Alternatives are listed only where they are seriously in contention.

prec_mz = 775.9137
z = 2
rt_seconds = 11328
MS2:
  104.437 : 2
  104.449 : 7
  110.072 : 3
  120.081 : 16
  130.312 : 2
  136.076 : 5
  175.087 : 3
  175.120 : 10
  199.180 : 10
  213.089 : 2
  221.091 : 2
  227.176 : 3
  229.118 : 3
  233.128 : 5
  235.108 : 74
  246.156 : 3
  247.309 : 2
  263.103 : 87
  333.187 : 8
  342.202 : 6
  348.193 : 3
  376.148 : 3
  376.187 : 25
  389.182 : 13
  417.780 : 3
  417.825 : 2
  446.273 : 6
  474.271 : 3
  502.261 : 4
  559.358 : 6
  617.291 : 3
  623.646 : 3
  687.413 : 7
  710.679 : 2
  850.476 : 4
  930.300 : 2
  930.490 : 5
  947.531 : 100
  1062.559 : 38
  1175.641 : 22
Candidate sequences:
1. DFIIDPYQIISAR: 99%
Mods: none
Theoretical neutral mass: 1549.8140 Da
Precursor neutral mass: 1549.813 Da
Marked peaks:
120.081	immonium F
136.076	immonium Y
175.120	y1
199.180	internal-II-CO
227.176	internal-II
229.118	internal-ID
235.108	a2
246.156	y2
263.103	b2
333.187	y3
342.202	internal-IID
348.193	a3
376.148	internal-DPY
376.187	b3
389.182	internal-PYQ
446.273	y4
474.271	y8(2+)
559.358	y5
687.413	y6
850.476	y7
947.531	y8
1062.559	y9
1175.641	y10

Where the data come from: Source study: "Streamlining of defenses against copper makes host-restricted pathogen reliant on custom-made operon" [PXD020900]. Species: Bordetella bronchiseptica. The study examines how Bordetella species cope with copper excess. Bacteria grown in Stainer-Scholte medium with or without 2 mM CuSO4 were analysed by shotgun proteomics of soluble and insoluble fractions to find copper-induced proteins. The proteins were cleaved with trypsin. These spectra were measured on Q Exactive.